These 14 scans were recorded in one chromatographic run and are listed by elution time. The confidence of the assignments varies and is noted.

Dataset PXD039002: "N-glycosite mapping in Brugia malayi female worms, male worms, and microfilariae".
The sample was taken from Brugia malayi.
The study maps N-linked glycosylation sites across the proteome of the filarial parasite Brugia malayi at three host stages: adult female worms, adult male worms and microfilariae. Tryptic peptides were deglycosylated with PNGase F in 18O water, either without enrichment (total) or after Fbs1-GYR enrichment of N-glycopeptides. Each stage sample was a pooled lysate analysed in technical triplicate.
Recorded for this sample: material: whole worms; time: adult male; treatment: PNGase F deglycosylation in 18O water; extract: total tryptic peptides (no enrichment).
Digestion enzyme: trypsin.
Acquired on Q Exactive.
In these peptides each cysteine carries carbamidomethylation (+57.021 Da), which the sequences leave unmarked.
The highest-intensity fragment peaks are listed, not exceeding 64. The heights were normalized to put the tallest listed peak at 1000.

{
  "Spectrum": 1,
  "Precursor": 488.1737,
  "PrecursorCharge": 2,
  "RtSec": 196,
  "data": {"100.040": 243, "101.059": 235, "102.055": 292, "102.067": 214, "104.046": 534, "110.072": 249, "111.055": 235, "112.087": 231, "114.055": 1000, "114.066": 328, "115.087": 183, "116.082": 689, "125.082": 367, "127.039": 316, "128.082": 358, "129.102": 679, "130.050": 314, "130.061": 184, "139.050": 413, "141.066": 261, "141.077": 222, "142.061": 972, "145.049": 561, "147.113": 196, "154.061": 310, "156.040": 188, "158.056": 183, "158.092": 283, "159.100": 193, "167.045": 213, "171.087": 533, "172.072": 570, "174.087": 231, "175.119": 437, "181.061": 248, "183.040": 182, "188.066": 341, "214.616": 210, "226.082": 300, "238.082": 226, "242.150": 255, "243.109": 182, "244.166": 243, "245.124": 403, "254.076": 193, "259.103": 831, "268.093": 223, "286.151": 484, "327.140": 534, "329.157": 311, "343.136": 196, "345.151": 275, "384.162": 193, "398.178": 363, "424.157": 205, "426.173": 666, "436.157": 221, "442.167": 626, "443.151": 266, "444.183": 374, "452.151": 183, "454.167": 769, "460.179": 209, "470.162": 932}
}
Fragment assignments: no ion series assigned
Likeliest peptide: no reliable match

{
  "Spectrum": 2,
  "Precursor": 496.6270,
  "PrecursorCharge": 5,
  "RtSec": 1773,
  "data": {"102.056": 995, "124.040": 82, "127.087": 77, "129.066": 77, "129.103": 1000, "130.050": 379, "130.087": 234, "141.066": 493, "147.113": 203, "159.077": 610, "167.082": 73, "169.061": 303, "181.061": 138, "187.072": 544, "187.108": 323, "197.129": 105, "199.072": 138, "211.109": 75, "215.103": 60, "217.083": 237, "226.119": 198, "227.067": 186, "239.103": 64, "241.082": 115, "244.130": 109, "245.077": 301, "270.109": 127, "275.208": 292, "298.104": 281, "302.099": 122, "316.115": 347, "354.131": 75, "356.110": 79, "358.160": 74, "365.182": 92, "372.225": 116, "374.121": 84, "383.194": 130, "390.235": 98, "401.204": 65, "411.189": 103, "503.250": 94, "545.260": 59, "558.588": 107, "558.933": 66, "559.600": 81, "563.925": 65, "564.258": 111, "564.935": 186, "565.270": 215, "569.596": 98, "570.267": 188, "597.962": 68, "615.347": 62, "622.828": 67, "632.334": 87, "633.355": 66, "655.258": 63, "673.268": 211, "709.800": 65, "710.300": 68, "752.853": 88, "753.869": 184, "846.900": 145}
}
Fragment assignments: no ion series assigned
Likeliest peptide: unassigned

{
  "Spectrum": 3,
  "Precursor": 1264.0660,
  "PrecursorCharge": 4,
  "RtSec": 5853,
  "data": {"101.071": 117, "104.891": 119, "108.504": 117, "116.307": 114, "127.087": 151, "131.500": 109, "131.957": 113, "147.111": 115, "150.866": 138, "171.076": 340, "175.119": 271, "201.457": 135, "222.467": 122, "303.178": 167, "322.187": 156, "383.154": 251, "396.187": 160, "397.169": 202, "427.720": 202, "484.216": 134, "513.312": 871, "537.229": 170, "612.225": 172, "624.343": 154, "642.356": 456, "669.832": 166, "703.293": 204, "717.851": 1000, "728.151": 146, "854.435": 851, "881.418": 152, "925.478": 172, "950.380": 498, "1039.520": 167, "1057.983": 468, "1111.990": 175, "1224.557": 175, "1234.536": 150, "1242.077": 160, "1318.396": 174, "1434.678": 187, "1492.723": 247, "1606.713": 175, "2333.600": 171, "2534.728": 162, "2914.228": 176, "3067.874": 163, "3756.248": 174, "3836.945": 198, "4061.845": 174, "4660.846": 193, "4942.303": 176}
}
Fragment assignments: no ion series assigned
Likeliest peptide: unassigned

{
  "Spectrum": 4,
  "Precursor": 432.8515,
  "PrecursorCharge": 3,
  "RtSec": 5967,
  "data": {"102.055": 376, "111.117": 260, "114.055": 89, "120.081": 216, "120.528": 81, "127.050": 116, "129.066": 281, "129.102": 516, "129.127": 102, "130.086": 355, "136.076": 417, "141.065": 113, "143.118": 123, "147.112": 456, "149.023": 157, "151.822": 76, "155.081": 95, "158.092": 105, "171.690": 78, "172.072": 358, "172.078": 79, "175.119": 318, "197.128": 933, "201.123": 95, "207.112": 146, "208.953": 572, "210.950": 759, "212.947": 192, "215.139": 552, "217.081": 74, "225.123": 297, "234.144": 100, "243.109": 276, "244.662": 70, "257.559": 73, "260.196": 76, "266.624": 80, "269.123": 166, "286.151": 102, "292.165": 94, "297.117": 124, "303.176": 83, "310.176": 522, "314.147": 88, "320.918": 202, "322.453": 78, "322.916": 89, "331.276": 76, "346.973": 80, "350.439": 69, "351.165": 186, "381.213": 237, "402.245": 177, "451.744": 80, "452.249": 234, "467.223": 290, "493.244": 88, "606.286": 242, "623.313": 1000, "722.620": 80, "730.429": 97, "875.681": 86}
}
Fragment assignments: no ion series assigned
Likeliest peptide: unassigned

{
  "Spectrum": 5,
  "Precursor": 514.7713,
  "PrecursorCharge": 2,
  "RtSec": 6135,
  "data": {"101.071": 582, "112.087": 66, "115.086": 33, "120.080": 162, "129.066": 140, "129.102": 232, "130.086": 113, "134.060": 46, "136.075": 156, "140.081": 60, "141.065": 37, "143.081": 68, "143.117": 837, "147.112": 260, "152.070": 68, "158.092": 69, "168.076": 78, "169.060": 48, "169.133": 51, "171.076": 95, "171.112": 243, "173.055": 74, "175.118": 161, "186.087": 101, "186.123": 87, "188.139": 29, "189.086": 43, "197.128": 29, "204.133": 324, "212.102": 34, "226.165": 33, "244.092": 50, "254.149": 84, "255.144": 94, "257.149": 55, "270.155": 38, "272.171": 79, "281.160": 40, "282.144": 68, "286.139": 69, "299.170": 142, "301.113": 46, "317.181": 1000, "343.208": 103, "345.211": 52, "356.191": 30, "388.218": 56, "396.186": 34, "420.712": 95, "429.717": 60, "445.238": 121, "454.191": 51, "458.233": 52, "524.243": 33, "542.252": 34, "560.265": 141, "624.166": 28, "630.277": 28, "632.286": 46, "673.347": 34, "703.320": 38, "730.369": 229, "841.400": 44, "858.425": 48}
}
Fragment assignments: no ion series assigned
Likeliest peptide: no peptide assigned

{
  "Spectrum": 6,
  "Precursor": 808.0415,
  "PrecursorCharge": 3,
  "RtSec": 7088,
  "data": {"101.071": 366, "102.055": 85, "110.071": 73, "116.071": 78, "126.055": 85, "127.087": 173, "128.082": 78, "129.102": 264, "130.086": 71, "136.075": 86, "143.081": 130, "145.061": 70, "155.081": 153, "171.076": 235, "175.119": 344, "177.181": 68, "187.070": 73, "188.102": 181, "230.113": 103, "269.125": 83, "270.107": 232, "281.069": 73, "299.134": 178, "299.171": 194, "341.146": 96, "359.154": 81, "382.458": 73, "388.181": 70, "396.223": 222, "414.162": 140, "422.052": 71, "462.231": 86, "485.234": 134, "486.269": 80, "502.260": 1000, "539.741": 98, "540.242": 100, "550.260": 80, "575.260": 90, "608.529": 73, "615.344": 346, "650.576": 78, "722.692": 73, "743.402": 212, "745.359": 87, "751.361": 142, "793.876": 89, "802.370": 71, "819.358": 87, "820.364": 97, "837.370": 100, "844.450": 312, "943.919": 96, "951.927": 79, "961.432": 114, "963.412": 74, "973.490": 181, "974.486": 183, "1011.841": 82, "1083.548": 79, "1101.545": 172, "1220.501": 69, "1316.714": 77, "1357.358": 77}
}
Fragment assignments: no ion series assigned
Likeliest peptide: not identified

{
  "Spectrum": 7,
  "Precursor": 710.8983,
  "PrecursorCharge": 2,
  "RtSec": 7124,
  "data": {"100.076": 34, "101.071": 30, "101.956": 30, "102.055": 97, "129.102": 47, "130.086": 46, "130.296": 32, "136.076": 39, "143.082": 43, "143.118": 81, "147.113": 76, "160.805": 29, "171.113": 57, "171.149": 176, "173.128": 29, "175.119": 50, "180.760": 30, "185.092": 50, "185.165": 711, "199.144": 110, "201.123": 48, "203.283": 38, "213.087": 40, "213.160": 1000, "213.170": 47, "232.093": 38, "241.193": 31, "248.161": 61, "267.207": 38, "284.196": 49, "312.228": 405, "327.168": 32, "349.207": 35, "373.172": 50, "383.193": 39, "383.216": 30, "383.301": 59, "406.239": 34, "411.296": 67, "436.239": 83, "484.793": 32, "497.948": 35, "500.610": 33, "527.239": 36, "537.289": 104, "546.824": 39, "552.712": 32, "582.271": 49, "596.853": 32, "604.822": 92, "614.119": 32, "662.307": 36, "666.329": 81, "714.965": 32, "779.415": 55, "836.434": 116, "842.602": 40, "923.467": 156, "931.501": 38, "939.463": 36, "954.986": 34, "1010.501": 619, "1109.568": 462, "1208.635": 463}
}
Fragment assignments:
147.113 y1
248.161 y2
349.207 y3
436.239 y4
537.289 y5
666.329 y6
779.415 y7
836.434 y8
923.467 y9
1010.501 y10
1109.568 y11
1208.635 y12
604.822 y12²⁺
213.160 b2
312.228 b3
411.296 b4
129.102 y1-H2O
130.086 y1-NH3
185.165 a2
383.301 a4
143.118 internal GL-CO
171.113 internal GL
171.149 internal VV-CO
199.144 internal VV
232.093 internal SSG
102.055 immonium E
Likeliest peptide: IVVVSSGLETSTTK
Reliability: confident, 99%

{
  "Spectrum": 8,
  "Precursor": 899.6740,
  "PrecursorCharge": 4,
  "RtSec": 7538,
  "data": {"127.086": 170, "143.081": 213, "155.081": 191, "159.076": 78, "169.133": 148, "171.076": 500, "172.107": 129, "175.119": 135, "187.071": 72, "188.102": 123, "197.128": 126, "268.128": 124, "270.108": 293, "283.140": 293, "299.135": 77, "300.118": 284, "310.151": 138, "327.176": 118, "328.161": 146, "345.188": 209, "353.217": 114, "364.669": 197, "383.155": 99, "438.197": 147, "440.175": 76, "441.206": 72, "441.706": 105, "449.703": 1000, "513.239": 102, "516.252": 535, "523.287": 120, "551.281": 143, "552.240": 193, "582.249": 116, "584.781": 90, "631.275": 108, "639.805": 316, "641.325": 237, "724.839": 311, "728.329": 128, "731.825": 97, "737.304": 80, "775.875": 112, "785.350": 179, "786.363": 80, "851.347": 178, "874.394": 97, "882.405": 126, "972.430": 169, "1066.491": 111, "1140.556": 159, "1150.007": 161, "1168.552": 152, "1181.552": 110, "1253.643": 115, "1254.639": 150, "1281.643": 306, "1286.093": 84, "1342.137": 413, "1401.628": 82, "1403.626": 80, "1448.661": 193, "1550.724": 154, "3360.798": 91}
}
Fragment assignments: no ion series assigned
Likeliest peptide: no reliable match

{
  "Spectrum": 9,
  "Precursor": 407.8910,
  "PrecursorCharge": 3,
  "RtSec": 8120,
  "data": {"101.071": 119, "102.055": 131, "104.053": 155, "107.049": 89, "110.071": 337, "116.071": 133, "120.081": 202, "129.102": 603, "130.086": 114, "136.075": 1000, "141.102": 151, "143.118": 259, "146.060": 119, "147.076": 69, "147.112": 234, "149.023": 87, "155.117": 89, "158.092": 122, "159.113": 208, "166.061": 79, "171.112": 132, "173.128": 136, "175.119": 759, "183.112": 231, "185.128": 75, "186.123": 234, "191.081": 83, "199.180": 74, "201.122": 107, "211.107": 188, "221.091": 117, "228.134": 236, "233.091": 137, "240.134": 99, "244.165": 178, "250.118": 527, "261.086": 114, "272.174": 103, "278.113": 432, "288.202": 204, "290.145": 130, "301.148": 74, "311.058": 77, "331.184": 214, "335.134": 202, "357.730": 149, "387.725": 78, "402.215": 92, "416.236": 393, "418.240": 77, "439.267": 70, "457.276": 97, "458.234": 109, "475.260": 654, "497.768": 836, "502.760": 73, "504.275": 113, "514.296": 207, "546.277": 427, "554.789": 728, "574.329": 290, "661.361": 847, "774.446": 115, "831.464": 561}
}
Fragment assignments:
175.119 y1
290.145 y2
418.240 y3
475.260 y4
574.329 y5
661.361 y6
331.184 y6²⁺
774.446 y7
387.725 y7²⁺
831.464 y8
416.236 y8²⁺
497.768 y9²⁺
554.789 y10²⁺
228.134 b2
158.092 y1-NH3
458.234 y4-NH3
546.277 y10-NH3²⁺
211.107 b2-NH3
402.215 p-NH3³⁺
143.118 internal GI-CO
171.112 internal GI
173.128 internal IS-CO
183.112 internal IS-H2O
186.123 internal GK
201.122 internal IS
221.091 internal YG
250.118 internal NY-CO
278.113 internal NY
301.148 internal GKD
335.134 internal NYG
136.075 immonium Y
Likeliest peptide: INYGISVGKDR
Reliability: confident, 99%

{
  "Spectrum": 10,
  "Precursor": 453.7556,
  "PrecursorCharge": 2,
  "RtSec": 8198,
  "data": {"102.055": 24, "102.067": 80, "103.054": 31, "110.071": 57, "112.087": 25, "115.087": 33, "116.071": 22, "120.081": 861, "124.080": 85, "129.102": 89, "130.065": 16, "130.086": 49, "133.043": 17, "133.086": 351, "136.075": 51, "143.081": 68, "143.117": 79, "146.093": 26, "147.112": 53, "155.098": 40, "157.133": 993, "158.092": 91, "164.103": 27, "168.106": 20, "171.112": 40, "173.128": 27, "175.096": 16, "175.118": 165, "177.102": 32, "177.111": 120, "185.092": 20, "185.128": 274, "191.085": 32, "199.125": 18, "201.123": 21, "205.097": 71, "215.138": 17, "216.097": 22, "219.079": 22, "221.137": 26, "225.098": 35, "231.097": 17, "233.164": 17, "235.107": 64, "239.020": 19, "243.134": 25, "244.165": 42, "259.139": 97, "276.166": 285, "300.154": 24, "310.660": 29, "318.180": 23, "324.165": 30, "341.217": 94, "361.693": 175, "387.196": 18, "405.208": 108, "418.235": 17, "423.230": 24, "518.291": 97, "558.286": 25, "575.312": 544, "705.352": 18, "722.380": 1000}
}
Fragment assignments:
175.118 y1
276.166 y2
405.208 y3
518.291 y4
575.312 y5
722.380 y6
361.693 y6²⁺
418.235 y7²⁺
185.128 b2
158.092 y1-NH3
259.139 y2-NH3
387.196 y3-H2O
558.286 y5-NH3
705.352 y6-NH3
157.133 a2
143.117 internal GL-CO
171.112 internal GL
177.102 internal FG-CO
205.097 internal FG
215.138 internal LE-CO
231.097 internal ET
243.134 internal LE
300.154 internal GLE
318.180 internal IFG
102.055 immonium E
112.087 immonium R-NH3
120.081 immonium F
Likeliest peptide: AIFGLETR
Reliability: confident, 99%

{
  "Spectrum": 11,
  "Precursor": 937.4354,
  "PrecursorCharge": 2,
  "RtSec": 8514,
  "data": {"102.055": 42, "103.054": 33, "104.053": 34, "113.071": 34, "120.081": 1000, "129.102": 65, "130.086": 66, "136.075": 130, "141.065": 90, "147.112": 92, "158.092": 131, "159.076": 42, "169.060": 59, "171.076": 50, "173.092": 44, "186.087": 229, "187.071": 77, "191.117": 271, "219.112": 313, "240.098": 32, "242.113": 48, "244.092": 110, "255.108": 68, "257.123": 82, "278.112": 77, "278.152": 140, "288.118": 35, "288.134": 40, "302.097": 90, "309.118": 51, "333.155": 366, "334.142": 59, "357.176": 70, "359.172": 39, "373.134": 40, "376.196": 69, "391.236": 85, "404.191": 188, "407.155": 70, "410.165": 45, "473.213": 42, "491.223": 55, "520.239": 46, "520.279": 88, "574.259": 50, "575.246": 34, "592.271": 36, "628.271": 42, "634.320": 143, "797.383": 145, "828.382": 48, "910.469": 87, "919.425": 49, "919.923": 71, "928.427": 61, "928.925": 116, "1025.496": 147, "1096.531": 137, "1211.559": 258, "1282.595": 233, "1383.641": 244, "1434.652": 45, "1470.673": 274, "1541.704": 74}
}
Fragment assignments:
147.112 y1
278.152 y2
391.236 y3
520.279 y4
634.320 y5
797.383 y6
910.469 y7
1025.496 y8
1096.531 y9
1211.559 y10
1282.595 y11
1383.641 y12
1470.673 y13
1541.704 y14
828.382 y15²⁺
219.112 b2
333.155 b3
404.191 b4
491.223 b5
592.271 b6
129.102 y1-H2O
130.086 y1-NH3
473.213 b5-H2O
574.259 b6-H2O
575.246 b6-NH3
191.117 a2
376.196 a4
928.427 p-H2O²⁺
928.925 p-NH3²⁺
141.065 internal AS-H2O
158.092 internal AN-CO
159.076 internal AS
173.092 internal TA
186.087 internal AN
187.071 internal AD
244.092 internal NE
257.123 internal ANA
278.112 internal YN
288.118 internal TAD
302.097 internal DAD
357.176 internal NEL
373.134 internal ADAD
407.155 internal YNE
520.239 internal LYNE
102.055 immonium E
104.053 immonium M
120.081 immonium F
136.075 immonium Y
Likeliest peptide: FANASTADADLYNELMK
Reliability: confident, 99%

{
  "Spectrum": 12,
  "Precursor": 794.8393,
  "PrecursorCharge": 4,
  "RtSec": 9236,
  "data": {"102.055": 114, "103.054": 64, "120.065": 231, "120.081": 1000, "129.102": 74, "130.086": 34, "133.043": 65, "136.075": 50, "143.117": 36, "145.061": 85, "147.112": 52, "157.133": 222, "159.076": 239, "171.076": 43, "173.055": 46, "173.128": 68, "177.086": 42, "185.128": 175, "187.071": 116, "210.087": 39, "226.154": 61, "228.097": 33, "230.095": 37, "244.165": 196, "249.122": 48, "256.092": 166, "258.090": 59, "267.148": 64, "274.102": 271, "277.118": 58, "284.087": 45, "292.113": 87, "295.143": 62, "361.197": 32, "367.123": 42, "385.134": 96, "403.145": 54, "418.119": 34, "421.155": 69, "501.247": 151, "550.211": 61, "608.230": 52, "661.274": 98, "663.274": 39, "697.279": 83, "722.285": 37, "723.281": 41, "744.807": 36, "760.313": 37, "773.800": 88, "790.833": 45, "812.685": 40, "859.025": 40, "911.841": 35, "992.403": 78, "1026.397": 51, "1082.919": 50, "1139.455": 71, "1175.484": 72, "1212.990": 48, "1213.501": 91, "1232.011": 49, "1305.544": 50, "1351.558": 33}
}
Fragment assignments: no ion series assigned
Likeliest peptide: unknown

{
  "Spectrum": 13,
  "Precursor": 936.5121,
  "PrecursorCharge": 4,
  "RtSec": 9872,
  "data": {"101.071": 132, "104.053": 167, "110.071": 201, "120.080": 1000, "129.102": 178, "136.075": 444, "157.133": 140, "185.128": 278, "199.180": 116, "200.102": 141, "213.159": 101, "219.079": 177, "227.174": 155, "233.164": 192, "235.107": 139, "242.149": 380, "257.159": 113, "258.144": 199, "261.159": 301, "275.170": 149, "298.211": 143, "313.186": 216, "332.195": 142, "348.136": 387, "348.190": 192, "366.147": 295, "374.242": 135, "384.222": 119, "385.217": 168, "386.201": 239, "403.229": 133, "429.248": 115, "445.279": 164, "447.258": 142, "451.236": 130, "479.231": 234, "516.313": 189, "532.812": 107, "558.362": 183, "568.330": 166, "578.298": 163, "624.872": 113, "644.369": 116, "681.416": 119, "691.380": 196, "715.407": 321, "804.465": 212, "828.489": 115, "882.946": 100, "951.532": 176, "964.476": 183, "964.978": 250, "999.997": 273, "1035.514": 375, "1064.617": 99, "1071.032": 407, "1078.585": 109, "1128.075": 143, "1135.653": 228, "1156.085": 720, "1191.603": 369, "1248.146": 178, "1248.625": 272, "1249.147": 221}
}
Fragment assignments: no ion series assigned
Likeliest peptide: unidentified

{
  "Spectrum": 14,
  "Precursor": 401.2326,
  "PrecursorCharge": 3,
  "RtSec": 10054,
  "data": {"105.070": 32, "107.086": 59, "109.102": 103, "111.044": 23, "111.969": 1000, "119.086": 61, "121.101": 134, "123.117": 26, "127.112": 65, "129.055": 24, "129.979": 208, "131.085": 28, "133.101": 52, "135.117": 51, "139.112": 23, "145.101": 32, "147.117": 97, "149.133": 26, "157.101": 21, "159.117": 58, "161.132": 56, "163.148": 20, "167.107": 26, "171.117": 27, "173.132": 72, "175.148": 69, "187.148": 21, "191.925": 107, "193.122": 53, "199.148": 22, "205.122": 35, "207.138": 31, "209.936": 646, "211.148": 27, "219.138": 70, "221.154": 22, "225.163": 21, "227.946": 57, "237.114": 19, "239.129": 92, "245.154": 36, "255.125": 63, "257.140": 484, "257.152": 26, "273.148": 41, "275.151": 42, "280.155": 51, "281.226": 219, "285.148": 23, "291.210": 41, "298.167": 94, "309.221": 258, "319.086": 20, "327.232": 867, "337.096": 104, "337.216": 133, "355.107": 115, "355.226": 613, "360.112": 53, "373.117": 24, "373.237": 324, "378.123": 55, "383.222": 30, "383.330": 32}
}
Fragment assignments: no ion series assigned
Likeliest peptide: not identified